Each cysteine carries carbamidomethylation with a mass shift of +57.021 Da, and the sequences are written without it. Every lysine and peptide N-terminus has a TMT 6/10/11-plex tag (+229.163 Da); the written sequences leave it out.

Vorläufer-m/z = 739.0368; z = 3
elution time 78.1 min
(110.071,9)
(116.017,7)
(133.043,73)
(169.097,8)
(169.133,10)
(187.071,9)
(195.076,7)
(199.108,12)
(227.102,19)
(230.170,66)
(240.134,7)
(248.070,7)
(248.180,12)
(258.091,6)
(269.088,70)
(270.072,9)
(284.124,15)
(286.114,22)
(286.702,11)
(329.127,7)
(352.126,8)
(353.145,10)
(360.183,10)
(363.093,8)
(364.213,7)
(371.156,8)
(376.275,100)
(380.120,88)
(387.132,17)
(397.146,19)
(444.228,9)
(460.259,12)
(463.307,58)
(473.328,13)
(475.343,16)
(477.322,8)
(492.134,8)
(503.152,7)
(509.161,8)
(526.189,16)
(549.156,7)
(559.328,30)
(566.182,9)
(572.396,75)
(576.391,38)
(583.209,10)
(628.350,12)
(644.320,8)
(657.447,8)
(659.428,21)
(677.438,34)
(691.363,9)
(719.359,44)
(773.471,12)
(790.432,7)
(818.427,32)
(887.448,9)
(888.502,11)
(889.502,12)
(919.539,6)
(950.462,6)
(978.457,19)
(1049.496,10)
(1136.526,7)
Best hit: ETVCVCASCNQTLSK
Probability: 0.99
PTMs: only the fixed ones; Precursor error: +1.7 ppm; Backbone bonds with an ion: 12 of 14; Protein match: Protrudin (Zfyve27, Q3TXX3); Protein's organism: Mus musculus
Explained peaks: C(cam) immonium (133.043), tag ion (230.170), y1 (376.275), b2 (460.259), y2 (463.307), b3 (559.328), y3 (576.391), y4-H2O (659.428), y4 (677.438), a4 (691.363), b4 (719.359), a5 (790.432), b5 (818.427), y6 (919.539), a6 (950.462), b6 (978.457), b7 (1049.496), b8 (1136.526)

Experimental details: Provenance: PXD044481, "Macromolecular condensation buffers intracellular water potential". Species: Mus musculus. Sample conditions: material: primary lung fibroblasts; tmt channels: control, hypoosmotic, hyperosmotic, low temperature, high temperature (duplicates) mixed in one run. Proteolysis: trypsin. Spectra from Q Exactive, fragmentation method HCD.